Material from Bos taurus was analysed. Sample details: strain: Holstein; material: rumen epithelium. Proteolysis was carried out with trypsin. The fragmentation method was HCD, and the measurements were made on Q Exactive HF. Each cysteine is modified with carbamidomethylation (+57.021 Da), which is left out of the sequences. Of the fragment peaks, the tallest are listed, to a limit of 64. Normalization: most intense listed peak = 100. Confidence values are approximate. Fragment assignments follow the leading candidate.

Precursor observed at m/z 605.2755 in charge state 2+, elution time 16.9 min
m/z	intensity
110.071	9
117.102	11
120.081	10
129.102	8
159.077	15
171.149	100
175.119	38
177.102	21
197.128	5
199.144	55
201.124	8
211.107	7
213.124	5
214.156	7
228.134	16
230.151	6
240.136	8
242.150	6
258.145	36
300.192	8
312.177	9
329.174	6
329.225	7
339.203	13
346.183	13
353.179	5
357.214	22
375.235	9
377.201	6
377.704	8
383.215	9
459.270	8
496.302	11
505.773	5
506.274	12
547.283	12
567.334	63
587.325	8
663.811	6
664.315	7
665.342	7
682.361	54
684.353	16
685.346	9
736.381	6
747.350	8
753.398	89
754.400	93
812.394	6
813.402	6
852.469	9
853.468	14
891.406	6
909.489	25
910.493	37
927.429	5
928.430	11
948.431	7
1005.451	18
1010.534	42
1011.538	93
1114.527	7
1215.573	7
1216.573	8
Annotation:
175.119 y1 +R
346.183 y4 +GGG
459.270 y5 +L
587.325 y6 +Q
747.350 y7 +C
891.406 y9 +GS
948.431 y10 +G
1005.451 y11 +G
177.102 a2
120.081 immonium F
Plausible peptides:
* GFGGGSCQLGGGR [probable]
Elemental formula: C48H76N18O17S
Monoisotopic mass: 1208.5357 Da
Precursor mass error: +0.7 ppm
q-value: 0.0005
Protein: IF rod domain-containing protein (KRT13, A0A3Q1LJB2)
Species: Bos taurus
Residues whose order the peaks leave open: G1-F2, G5-S6